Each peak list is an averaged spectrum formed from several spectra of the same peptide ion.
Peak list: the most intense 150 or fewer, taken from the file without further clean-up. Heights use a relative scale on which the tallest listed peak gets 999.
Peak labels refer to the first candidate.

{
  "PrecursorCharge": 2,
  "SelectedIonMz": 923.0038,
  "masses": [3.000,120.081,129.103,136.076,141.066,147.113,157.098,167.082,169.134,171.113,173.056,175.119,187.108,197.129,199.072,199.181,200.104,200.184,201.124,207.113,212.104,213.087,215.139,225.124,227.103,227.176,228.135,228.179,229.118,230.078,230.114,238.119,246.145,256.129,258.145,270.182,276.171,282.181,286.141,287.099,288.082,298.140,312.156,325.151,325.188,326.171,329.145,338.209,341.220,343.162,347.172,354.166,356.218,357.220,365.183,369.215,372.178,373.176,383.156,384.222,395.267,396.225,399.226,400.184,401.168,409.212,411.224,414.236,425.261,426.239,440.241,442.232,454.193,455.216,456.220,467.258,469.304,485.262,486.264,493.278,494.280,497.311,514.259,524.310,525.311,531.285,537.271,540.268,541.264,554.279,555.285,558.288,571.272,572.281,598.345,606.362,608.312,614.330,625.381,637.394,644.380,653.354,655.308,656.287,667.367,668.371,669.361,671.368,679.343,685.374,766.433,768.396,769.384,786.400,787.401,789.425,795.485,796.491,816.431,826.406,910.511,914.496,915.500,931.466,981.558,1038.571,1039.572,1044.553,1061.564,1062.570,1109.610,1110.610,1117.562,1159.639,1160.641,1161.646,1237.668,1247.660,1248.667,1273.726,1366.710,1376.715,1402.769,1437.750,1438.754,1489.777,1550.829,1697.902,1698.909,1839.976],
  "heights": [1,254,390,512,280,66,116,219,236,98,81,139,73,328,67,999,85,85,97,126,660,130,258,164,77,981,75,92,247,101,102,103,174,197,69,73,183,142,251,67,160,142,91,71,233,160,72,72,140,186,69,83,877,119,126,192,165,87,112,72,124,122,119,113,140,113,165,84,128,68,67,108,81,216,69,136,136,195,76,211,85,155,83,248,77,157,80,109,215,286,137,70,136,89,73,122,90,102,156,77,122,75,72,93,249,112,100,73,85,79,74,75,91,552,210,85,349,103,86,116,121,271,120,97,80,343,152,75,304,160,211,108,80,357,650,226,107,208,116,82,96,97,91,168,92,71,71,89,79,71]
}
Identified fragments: y2 +NL (246.15), y8 (786.40), y9 +K (914.50), y10 +F (1061.56), y11 +V (1160.64), y12 +S (1247.66), y13 +E (1376.72), b2 +LL (227.18), b3 +E (356.22), b4 +L (469.30), b5 +E (598.35), b6 +S (685.37), y2-H2O (228.14), y2-NH3 (229.12), y3-H2O (343.16), y4-H2O (400.18), y4-NH3 (401.17), y8-H2O (768.40), b3-H2O (338.21), b6-H2O (667.37), b7-H2O (766.43), a2 (199.18), int. PSA-H2O (238.12), int. PSA (256.13), int. IGD (286.14), int. GDN (287.10), int. ELE-H2O (354.17), int. PSAI (369.22), int. ELE (372.18), int. KPSA (384.22), int. PSAIG (426.24), int. LELE (485.26), int. PSAIGD (541.26), Imm-F (120.08), a2 iso1 (200.18), b2 iso1 (228.18), b3 iso1 (357.22), int. ELE iso1 (373.18), int. LELE iso1 (486.26), b6-H2O iso1 (668.37), y8 iso1 (787.40), y9 iso1 (915.50), y10 iso1 (1062.57), y11 iso1 (1161.65), y12 iso1 (1248.67)
Leading candidate: LLELESVFKPSAIGDNL
Confidence: 0.99
Modifications: none
Formula: C84H137N19O27
Calculated monoisotopic mass: 1843.9931 Da
Intensity explained: 41%
Bond coverage: 9 of 16
Residues whose order the peaks leave open: P10-D15, N16-L17

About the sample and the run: Organism(s): Escherichia coli. MS2 fragmentation method: HCD.